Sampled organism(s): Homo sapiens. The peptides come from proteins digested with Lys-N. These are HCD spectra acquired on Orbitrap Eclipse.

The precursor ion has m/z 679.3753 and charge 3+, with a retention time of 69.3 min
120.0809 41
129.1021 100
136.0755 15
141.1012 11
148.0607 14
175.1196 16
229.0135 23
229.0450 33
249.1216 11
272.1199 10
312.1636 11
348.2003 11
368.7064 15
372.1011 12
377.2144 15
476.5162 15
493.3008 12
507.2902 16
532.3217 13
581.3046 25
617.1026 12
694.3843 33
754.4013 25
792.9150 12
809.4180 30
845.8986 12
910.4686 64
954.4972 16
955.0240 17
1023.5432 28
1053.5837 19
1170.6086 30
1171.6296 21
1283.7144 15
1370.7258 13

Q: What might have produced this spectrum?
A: KSTLVHSLFLTDLYKDR, probability 99%

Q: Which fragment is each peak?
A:
y1: 175.1196
y4: 581.3046
y5: 694.3843
y6: 809.4180
y7: 910.4686
y8: 1023.5432
y9: 1170.6086
y10: 1283.7144
y11: 1370.7258
y12++: 754.4013
y16++: 954.4972
b7++: 377.2144
b9++: 507.2902
b7-NH3++: 368.7064
immonium F: 120.0809
immonium Y: 136.0755

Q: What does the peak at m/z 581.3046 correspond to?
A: m/z 581.3046 is identified as y4, representing the last 4 residues (YKDR), charge 1+.